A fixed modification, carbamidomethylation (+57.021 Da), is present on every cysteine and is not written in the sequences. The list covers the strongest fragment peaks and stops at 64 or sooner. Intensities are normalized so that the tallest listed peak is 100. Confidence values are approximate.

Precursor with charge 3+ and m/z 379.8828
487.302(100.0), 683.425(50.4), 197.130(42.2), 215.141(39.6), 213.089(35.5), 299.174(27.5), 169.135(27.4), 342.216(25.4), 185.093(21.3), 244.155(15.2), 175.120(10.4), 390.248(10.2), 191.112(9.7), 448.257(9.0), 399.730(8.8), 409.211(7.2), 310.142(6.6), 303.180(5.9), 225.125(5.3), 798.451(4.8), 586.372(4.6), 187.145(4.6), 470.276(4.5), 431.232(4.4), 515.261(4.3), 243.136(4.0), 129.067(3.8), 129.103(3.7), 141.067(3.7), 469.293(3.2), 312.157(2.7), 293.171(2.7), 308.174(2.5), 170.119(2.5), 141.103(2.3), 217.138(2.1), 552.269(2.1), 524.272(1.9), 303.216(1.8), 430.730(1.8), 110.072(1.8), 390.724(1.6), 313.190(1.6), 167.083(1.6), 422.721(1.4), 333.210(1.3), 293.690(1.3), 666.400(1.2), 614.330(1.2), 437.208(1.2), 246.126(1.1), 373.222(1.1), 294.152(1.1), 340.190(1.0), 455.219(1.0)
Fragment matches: 167.08 internal PS-H2O, 169.14 internal PV-CO, 175.12 y1, 185.09 internal PS, 197.13 internal PV, 213.09 internal PD, 215.14 a2, 225.13 b2-H2O, 243.14 b2, 244.16 y4^2, 293.69 y5^2, 299.17 y8^3, 303.22 y2, 310.14 internal PDP, 312.16 internal DPV, 313.19 internal PSK, 333.21 y6-H2O^2, 340.19 b3, 342.22 y6^2, 373.22 y3-NH3, 390.25 y3, 390.72 y7-H2O^2, 399.73 y7^2, 409.21 internal PDPV, 437.21 b4-H2O, 448.26 y8^2, 455.22 b4, 469.29 y4-H2O, 470.28 y4-NH3, 487.30 y4, 524.27 a5, 552.27 b5, 586.37 y5, 666.40 y6-NH3, 683.43 y6, 798.45 y7
Likeliest peptide: Q(deam)LPDPVPSKR (confidence 0.99)
PTMs: deamidation on Q1; Precursor error: +6.7 ppm; Explained intensity: 89%; From protein: tRNA wybutosine-synthesizing protein 2 homolog (TRMT12, Q53H54); Species: Homo sapiens; Neutral mass: 1136.627 Da; Stretches of unproven order: Q1-L2

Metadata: The material is from Homo sapiens. How were the ions fragmented? By HCD.